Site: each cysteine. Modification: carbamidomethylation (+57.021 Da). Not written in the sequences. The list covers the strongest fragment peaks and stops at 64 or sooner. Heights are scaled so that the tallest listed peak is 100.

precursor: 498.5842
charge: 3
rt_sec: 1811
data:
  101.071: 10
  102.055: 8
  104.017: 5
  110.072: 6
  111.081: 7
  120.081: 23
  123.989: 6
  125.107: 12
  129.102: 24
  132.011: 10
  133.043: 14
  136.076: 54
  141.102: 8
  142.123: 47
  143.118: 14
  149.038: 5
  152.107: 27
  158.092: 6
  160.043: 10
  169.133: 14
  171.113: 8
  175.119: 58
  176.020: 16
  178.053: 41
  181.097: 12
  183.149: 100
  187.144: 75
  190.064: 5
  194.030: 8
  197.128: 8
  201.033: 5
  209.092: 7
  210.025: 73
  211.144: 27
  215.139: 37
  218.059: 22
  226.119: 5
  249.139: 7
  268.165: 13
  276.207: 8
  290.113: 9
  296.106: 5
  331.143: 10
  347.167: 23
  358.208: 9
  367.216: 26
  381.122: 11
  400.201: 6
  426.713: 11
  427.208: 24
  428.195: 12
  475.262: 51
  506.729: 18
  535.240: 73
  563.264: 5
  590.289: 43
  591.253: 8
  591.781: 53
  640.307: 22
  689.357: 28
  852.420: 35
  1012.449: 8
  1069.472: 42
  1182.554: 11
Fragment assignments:
- 175.119: y1+ +R
- 347.167: y3+ +GD
- 475.262: y4+ +K
- 590.289: y5+ +D
- 689.357: y6+ +V
- 852.420: y7+ +Y
- 426.713: y7++
- 1012.449: y8+ +C
- 506.729: y8++
- 1069.472: y9+ +G
- 535.240: y9++
- 1182.554: y10+ +L
- 591.781: y10++
- 640.307: y11++ +P
- 427.208: y11+++
- 215.139: b2+ +LT
- 158.092: y1-NH3+
- 197.128: b2-H2O+
- 187.144: a2+
- 143.118: int LG-CO
- 171.113: int LG
- 183.149: int PL-CO
- 190.064: int GC-CO
- 211.144: int PL
- 218.059: int GC
- 268.165: int PLG
- 331.143: int LGC
- 381.122: int GCY
- 428.195: int PLGC
- 133.043: C(cam) immonium
- 136.076: Y immonium
Possible peptides:
#1 LTPLGCYVDKGDR 0.99
Modified residues: only the fixed ones
Molecular formula: C64H104N18O21S
Theoretical neutral mass: 1492.7344 Da
Matched intensity: 66%
Bonds covered: 10 of 12
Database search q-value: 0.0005
Measured neutral mass: 1492.731 Da
Order taken from the database: L1-T2, G11-D12

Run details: Taxon: Macrostomum lignano. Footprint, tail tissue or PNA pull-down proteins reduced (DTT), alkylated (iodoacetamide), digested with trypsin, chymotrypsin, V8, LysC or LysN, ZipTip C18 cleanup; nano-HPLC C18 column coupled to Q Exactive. Conditions of this sample: strain: DV1; material: adhesive footprints. Proteolysis was carried out with trypsin. Acquired on Q Exactive with HCD.